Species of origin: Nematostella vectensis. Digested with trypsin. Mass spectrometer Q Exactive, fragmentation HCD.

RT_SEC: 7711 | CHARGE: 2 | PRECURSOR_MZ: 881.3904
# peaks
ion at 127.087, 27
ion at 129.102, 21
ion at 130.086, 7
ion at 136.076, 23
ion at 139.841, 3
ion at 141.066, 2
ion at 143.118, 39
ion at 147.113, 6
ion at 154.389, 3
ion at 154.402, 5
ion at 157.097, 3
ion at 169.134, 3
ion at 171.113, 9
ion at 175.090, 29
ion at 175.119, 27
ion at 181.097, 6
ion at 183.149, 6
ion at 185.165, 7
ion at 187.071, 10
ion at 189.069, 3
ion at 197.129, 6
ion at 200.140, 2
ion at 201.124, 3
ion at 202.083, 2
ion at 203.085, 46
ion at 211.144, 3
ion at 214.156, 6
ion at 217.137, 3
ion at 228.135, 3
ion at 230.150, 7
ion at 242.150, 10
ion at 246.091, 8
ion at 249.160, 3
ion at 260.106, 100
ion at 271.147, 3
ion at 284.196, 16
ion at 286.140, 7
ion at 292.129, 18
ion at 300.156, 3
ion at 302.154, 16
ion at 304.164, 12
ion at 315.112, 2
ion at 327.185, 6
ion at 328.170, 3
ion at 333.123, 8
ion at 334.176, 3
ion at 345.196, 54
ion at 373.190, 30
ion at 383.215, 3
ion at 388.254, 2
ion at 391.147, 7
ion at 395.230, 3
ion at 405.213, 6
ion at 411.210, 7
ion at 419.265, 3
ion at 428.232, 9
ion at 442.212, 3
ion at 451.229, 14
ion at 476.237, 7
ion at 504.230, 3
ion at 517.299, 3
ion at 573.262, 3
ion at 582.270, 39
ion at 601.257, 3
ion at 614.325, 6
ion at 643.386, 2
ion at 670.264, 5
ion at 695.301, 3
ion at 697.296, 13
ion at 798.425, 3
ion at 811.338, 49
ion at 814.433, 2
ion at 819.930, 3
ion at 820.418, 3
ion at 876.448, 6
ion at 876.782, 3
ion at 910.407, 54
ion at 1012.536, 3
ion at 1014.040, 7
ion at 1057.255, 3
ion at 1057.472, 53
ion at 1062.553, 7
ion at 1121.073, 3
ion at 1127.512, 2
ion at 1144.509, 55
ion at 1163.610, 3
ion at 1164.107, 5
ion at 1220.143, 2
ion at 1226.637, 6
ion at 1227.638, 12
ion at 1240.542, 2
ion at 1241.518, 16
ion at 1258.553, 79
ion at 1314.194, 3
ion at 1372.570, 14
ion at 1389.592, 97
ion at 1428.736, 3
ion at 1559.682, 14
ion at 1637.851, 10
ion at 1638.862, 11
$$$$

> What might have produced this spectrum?
AMGIMNSFVNDMFER
Est. probability: 0.99

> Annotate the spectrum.
143.12 is internal GI-28, 171.11 is internal GI, 175.09 is a2, 175.12 is y1, 189.07 is internal MG, 202.08 is internal NS, 203.09 is b2, 246.09 is internal MN, 260.11 is b3, 302.15 is internal MGI, 304.16 is y2, 315.11 is internal MNS-18, 333.12 is internal MNS, 334.18 is internal SFV, 345.20 is a4, 373.19 is b4, 451.23 is y3, 476.24 is a5, 504.23 is b5, 582.27 is y4, 695.30 is y11^2, 697.30 is y5, 811.34 is y6, 910.41 is y7, 1057.47 is y8, 1144.51 is y9, 1240.54 is y10-18, 1241.52 is y10-17, 1258.55 is y10, 1372.57 is y11-17, 1389.59 is y11